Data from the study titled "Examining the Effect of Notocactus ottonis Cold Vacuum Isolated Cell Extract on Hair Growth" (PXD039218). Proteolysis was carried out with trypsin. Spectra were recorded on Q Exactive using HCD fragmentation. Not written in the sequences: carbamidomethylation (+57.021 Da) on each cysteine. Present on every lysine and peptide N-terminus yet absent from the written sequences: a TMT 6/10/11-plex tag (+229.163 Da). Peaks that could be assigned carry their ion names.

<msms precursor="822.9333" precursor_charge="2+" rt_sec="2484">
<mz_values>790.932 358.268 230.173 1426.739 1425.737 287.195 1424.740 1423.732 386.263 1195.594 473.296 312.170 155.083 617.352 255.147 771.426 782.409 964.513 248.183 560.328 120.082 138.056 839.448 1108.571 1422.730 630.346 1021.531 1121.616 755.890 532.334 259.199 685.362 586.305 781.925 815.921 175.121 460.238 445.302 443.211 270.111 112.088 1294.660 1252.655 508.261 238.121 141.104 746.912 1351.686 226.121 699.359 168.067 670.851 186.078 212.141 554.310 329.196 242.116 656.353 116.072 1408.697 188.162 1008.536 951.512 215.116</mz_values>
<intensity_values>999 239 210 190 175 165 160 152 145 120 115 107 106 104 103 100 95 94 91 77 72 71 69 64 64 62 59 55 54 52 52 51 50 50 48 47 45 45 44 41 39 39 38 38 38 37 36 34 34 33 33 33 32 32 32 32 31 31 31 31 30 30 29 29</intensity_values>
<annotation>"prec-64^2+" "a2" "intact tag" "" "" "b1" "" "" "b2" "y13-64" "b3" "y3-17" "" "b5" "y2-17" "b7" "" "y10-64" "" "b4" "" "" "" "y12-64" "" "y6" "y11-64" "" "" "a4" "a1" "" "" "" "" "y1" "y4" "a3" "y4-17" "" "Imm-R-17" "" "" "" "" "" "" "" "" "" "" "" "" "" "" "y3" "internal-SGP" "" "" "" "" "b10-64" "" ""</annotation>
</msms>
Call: GVSSGPGPM[Oxidation]GLMGPR
Confidence: 0.99
Other possibilities: none close
Modifications: oxidation on M9
Molecular formula: C66[13C]4H118N19[15N]O21S2
Error: +11.8 ppm
Cleavages seen: 10 of 14
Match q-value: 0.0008
From protein: Collagen alpha-2(I) chain (Col1a2, Q01149)
Order taken from the database: P6-G7, P8-M9, G10-L11, G13-P14